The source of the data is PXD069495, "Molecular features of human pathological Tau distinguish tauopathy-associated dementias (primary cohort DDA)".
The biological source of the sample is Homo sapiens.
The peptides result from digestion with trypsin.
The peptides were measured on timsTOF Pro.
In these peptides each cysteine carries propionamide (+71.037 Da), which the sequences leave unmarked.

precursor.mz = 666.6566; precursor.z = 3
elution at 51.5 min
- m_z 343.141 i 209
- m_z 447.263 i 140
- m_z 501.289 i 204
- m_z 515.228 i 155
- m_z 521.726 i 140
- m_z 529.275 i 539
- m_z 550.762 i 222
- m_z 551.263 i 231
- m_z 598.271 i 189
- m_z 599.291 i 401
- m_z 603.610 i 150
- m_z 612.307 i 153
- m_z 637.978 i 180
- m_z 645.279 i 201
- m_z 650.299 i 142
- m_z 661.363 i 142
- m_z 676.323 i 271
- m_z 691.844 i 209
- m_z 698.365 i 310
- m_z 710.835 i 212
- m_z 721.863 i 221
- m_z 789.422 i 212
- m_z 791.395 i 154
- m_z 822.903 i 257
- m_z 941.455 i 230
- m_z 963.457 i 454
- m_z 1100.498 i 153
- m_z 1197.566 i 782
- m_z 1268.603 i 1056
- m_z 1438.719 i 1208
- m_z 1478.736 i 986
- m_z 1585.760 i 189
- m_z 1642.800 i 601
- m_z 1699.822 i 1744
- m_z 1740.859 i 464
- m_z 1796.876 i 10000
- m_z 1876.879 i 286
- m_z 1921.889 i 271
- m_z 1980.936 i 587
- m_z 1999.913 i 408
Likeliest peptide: SNPGGFGIAPHCLDEGTVR
Est. probability: 99%
PTMs: only the fixed ones
Elemental formula: C85H132N26O28S
Cleavages seen: 10 of 18
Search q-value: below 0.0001
Protein: Centromere protein V (CENPV, Q7Z7K6)
Organism: Homo sapiens
Order not shown by the fragments: S1-N2, G7-I8, C12-L13, D14-R19
Peak labels:
PGGFGI internal	529.275
y_9++	550.762
y_9++ isotope	551.263
y_10++	599.291
y_6+	676.323
y_8+	963.457
y_10+	1197.566
y_11+	1268.603
y_13+	1438.719
y_14+	1585.760
y_15+	1642.800
y_16+	1699.822
y_17+	1796.876